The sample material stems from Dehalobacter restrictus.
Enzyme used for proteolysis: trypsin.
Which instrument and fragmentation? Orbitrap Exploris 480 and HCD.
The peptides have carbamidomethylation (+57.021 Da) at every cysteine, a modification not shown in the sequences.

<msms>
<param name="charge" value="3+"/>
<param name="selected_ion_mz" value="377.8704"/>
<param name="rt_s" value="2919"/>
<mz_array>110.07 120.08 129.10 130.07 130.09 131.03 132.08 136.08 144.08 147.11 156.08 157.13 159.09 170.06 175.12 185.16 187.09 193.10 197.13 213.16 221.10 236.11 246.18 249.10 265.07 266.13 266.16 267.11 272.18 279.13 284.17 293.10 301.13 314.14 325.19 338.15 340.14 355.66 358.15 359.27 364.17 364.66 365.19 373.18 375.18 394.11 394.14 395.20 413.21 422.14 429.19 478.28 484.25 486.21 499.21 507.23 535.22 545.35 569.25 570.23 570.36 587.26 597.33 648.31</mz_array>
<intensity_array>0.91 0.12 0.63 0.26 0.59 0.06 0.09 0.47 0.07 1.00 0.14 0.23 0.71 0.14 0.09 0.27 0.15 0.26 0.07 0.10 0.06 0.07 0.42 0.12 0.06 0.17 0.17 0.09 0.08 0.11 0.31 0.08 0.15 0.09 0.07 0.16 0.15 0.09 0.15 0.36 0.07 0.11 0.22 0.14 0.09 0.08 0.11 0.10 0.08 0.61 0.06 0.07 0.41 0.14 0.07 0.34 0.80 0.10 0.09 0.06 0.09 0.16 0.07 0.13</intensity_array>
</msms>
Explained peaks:
147.11 y1
110.07 H immonium
159.09 W immonium
129.10 y1-H2O
130.09 y1-NH3
136.08 Y immonium
246.18 y2
359.27 y3
185.16 internal LV-CO
193.10 a2
266.13 internal HQ
587.26 b5
340.14 b3-H2O
301.13 internal YH
358.15 b3
486.21 b4
213.16 internal LV
545.35 y4
569.25 b5-H2O
570.23 b5-NH3
429.19 internal YHQ
Best candidate: GYHQTWLVK
Estimated probability: 0.99
Mods: none
Elemental formula: C54H78N14O13
Theoretical neutral mass: 1130.5873 Da
Error: +1.8 ppm
Intensity explained: 51%
Cleavages seen: 6 of 8
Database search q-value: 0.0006
Measured neutral mass: 1130.589 Da
Residues whose order the peaks leave open: G1-H3